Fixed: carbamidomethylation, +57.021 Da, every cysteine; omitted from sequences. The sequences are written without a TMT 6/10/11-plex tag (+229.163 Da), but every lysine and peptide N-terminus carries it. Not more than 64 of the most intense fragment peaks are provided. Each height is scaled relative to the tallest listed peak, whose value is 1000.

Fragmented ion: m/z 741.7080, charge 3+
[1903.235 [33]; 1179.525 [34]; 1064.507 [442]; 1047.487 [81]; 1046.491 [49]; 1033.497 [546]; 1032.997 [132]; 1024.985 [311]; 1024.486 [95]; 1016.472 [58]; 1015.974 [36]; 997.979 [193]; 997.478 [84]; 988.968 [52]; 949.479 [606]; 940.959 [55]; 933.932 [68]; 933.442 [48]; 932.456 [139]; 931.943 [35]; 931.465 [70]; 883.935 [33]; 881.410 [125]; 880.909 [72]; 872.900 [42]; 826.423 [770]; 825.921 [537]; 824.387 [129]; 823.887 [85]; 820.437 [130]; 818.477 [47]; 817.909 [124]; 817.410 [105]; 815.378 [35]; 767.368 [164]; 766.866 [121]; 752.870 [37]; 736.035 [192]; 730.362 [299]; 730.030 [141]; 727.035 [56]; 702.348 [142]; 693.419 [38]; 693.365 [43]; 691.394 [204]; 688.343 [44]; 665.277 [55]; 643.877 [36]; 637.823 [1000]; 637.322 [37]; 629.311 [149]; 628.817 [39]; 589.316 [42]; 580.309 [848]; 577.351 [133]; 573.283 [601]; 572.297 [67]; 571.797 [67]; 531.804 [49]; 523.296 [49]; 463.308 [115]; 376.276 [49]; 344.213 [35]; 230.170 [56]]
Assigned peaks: {"376.276": "y1 +K", "463.308": "y2 +S", "577.351": "y3 +N", "691.394": "y4 +N", "820.437": "y5 +E", "949.479": "y6 +E", "1064.507": "y7 +D", "1179.525": "y8 +D", "825.921": "y10 2+ +KN", "344.213": "b1 +N", "573.283": "b3 +ND", "580.309": "b6 2+ +KND", "637.823": "b7 2+ +D", "702.348": "b8 2+ +E", "766.866": "b9 2+ +E", "823.887": "b10 2+ +N", "880.909": "b11 2+ +N", "931.465": "y6-H2O", "932.456": "y6-NH3", "1046.491": "y7-H2O", "1047.487": "y7-NH3", "817.410": "y10-NH3 2+", "931.943": "y12-NH3 2+", "571.797": "b6-NH3 2+", "628.817": "b7-H2O 2+", "629.311": "b7-NH3 2+", "815.378": "b10-NH3 2+", "736.035": "parent-NH3 3+", "230.170": "intact tag", "572.297": "b6-NH3 2+ iso1", "767.368": "b9 2+ iso1", "817.909": "y10-NH3 2+ iso1", "824.387": "b10 2+ iso1", "826.423": "y10 2+ iso1", "881.410": "b11 2+ iso1"}
Assignment: NNDKNDDEENNSK
Confidence: 0.99
Modified residues: only the fixed ones; Molecular formula: C81[13C]12H150N23[15N]3O36; Monoisotopic mass: 2222.1020 Da; Source protein: Plasmepsin V (PMV, Q8I6Z5); Neutral mass: 2222.102 Da; Order not fixed by the main ion series: N2-D3, K4-N5

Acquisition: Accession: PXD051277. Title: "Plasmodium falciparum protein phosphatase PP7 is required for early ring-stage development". Biological source: Plasmodium falciparum 3D7. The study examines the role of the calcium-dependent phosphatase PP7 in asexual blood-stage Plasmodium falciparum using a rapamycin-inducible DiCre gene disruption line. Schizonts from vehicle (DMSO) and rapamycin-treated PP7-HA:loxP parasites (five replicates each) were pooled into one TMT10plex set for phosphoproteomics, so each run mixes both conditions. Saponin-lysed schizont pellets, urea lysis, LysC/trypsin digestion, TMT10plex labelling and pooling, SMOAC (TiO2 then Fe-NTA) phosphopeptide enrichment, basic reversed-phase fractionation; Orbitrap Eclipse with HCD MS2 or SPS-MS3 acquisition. The sample: strain: 3D7 DiCre PP7-HA:loxP; material: schizonts (saponin-lysed parasite pellet); medium: RPMI 1640 with Albumax II in human erythrocytes; extract: SMOAC phosphopeptide enrichment, basic reversed-phase fractionation; tmt channels: vehicle (DMSO) vs rapamycin-induced PP7 disruption, 5 each; fraction: fraction 4. Cleaved with trypsin. Run on Orbitrap Eclipse, fragmented with CID.